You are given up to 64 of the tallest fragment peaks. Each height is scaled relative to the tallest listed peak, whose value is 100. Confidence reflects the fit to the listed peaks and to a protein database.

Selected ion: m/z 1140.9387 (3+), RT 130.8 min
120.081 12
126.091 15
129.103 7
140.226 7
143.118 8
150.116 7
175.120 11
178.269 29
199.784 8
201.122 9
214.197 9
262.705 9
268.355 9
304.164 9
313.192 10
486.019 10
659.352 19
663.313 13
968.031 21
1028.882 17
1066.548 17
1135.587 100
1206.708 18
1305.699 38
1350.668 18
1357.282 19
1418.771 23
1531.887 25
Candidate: [Acetyl]-MNFKLNNTLSNEINTLIIGIPEHLNQLER (highly likely, 90%)
Mods: acetylation on the N-terminus
Chemical formula: C150H246N42O47S
Calculated mass: 3419.7871 Da
Precursor mass error: +2.1 ppm
Bond coverage: 7 of 28
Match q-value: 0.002
Order not fixed by the main ion series: M1-L16, G19-I20, P21-L24, N25-L27
Fragment annotation: Imm-F (120.081); y1 (175.120); y2 (304.164); y5 (659.352); y9 (1135.587); y11 (1305.699); y12 (1418.771); y13 (1531.887)

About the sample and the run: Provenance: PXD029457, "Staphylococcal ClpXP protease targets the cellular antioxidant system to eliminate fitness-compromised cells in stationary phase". Taxon: Staphylococcus aureus. For digestion, trypsin was used. Data were collected on Orbitrap Fusion Lumos.